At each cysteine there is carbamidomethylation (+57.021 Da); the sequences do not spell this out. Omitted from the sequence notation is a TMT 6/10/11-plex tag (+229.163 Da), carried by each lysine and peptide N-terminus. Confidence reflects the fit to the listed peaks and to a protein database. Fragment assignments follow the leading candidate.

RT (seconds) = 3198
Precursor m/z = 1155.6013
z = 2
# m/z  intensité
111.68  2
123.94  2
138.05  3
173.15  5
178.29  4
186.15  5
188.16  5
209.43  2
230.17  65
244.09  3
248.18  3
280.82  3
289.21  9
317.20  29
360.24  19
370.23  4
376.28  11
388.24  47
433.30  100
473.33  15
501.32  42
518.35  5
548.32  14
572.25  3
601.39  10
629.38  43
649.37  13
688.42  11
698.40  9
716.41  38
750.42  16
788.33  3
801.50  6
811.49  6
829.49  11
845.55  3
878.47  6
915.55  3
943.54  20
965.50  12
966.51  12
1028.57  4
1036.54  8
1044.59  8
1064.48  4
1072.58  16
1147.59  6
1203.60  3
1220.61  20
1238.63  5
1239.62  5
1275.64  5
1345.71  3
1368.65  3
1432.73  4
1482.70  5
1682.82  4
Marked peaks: {"y1 +K": 376.28, "y2 +G": 433.30, "y3 +D": 548.32, "y4 +T": 649.37, "y5 +T": 750.42, "y6 +Q": 878.47, "y7 +S": 965.50, "y8 +A": 1036.54, "y9 +W[Oxidation]": 1238.63, "b1 +S": 317.20, "b2 +A": 388.24, "b3 +L": 501.32, "b4 +Q": 629.38, "b5 +S": 716.41, "b6 +I": 829.49, "b7 +N": 943.54, "b8 +E": 1072.58, "b11 +W[Oxidation]AS": 1432.73, "y9-H2O": 1220.61, "b2-H2O": 370.23, "b5-H2O": 698.40, "b6-H2O": 811.49, "a1": 289.21, "a2": 360.24, "a3": 473.33, "a4": 601.39, "a5": 688.42, "a6": 801.50, "a7": 915.55, "a8": 1044.59, "int(NE)": 244.09, "whole tag": 230.17, "y7 isotope": 966.51}
Rank 1: SALQSINEW[Oxidation]ASQTTDGK
Certainty: 0.90
Close rivals: none close
Elemental formula: C93[13C]8H162N24[15N]2O35; Mass error: -1.1 ppm; Intensity explained: 88%; Protein match: Serpin H1 (Serpinh1, P19324); Position in protein: 167-183; Measured neutral mass: 2309.188 Da; Order not shown by the fragments: none

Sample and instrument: Organisms in this study: Homo sapiens and Mus musculus. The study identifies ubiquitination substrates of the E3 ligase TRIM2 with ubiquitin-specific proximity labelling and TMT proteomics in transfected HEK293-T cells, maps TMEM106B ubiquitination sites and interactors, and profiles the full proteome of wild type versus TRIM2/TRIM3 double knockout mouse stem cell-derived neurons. Conditions of this sample: method: TMT isobaric labelling, high pH reversed-phase fractionation, nanoLC-MS/MS DDA; fraction: fraction 3. Digest: trypsin. Fragmentation | HCD.